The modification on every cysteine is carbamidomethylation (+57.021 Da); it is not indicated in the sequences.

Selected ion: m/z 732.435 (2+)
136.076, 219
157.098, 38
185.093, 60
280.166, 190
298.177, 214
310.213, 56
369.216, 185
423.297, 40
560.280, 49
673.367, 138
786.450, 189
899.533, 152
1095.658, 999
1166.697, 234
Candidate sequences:
#1 SPIAPVLIIAAGADR (firm)
PTMs: none
Calculated monoisotopic mass: 1462.8508 Da
Source protein: Hypothetical lysophospholipase L2 (BruAb2_0046, Q57A37)
Residues: 249-263
Neutral mass: 1462.855 Da
Order not fixed by the main ion series: S1-P2, P5-V6, A10-R15
Fragment matches:
y6+	560.280
y7+	673.367
y8+	786.450
y9+	899.533
y11+	1095.658
y12+	1166.697
b2+	185.093
b3+	298.177
b4+	369.216
b3-H2O+	280.166
a2+	157.098
PVL internal	310.213
PVLI internal	423.297

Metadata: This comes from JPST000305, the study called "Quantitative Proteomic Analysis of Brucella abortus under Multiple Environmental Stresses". The sample comes from Brucella abortus. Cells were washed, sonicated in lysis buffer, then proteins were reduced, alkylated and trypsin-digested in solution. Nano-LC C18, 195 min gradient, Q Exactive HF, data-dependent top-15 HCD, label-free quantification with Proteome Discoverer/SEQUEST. Sample details: strain: 104-M; material: cells. Digestion protease: trypsin.